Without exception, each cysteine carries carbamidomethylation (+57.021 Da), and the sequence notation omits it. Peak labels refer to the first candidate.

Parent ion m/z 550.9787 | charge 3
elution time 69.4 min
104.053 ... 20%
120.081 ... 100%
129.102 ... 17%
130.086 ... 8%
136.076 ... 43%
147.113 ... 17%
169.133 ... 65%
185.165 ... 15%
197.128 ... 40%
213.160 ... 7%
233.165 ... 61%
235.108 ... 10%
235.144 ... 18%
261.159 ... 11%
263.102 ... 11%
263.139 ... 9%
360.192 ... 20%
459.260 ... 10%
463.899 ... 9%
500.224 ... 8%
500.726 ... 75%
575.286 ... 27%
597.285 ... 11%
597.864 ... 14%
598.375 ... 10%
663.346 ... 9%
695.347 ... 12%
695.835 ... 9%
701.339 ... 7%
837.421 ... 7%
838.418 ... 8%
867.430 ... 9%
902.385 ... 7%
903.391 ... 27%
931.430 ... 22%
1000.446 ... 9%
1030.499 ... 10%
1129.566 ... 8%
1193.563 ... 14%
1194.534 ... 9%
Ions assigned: 147.113 y1, 663.346 y11²⁺, 213.160 b2, 129.102 y1-H2O, 130.086 y1-NH3, 185.165 a2, 120.081 imm. F, 136.076 imm. Y
Proposed peptide: IVLFSYTDNRPVVK
ID confidence: 0.60
Competing matches: none
Observed mass: 1649.914 Da
Another precursor seems to contribute: FIPVYVTENM[Oxidation]VGHK, 3+, precursor 550.62. Ions: 261.159 b2, 701.339 y6, 931.430 y8, 1030.499 y9, 1193.563 y10

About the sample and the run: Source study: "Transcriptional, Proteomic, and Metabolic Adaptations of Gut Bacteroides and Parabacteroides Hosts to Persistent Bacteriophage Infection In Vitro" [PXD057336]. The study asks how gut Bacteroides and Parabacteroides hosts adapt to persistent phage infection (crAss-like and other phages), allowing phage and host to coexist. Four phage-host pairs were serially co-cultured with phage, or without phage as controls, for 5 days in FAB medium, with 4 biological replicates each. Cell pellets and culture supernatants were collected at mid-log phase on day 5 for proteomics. The peptides result from digestion with trypsin. Setup: Orbitrap Exploris 480, HCD.